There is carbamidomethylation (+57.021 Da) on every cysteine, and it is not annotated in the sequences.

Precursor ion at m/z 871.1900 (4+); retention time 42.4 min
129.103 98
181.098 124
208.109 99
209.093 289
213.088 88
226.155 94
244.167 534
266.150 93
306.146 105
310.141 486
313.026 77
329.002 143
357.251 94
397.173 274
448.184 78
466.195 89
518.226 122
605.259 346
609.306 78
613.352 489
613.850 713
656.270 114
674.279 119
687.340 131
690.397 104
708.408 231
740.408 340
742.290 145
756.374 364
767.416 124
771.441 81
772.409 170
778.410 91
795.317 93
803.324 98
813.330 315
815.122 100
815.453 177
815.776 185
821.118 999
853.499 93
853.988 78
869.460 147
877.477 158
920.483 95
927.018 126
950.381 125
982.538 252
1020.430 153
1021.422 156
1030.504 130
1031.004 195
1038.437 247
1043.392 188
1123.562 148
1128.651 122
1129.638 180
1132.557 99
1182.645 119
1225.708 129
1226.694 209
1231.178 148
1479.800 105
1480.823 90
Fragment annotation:
mz,ion
1479.800,y13
740.408,y13(2+)
853.499,y15(2+) +II
927.018,y16(2+) +F
1182.645,y21(2+)
1231.178,y22(2+) +P
821.118,y22(3+)
209.093,b2 +(-17.03)-QP
306.146,b3 +P
518.226,b5 +PD
605.259,b6 +S
950.381,b9 +SEE
1021.422,b10 +A
129.103,y1-H2O
674.279,b7-H2O
803.324,b8-H2O
181.098,a2
266.150,int APP
310.141,int PPD
397.173,int PPDS
609.306,int PPATQN
Match: (-17.03)-QPPPDSSEEAPPATQNFIIPKKEIHTVPDMGK
Confidence in the match: very likely, 90%
Could also be: none
Modified residues: cyclisation to pyroglutamate on the N-terminus; Elemental formula: C155H241N39O50S; Precursor mass error: +2.1 ppm; Share of listed intensity explained: 37%; Protein match: Serine/threonine-protein phosphatase 2A activator (PTPA, Q15257); Residues: 7-38; Species: Homo sapiens; Stretches of unproven order: Q1-P2, P4-D5, S7-E9, P12-N16, P20-K32

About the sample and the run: The sample analysed here came from Homo sapiens. The peptides result from digestion with trypsin. Dissociation method: HCD.